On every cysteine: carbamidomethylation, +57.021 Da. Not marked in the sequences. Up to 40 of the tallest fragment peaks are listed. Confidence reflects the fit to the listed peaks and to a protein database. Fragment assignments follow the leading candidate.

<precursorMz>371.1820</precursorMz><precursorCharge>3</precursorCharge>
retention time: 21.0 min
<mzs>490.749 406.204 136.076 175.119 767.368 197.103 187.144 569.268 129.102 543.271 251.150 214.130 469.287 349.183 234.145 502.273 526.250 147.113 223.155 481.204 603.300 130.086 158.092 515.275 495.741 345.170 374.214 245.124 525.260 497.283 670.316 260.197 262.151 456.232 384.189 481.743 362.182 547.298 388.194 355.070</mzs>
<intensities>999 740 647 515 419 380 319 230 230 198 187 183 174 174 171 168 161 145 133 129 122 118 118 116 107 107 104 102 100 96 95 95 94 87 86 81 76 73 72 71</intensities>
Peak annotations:
y1 +R 175.119
y2 +S 262.151
y3 +S 349.183
y4 +G 406.204
y5 +Y 569.268
y6 +T 670.316
y7 +P 767.368
y7^2+ 384.189
y9^2+ +GR 490.749
b3 +MGR 345.170
b5 +PT 543.271
y1-17 158.092
y2-17 245.124
y4-18 388.194
y9-18^2+ 481.743
b5-18 525.260
a5 515.275
internal GR 214.130
immonium Y 136.076
Best hit: MGRPTYGSSR - 0.99
PTMs: none | Precursor error: +0.1 ppm | From protein: Transformer-2 protein homolog beta (TRA2B, P62995) | Residues: 208-217 | Species: Homo sapiens | Measured neutral mass: 1110.524 Da | Residues the ladder does not order: G2-R3

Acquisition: Sample: Homo sapiens. Sample conditions: clinical group: histologically normal; time: fetal; material: liver; extract: basic reversed-phase peptide fractionation; method: basic reversed-phase fractionation, LTQ Orbitrap Elite; fraction: 04. Method used for fragmentation: HCD.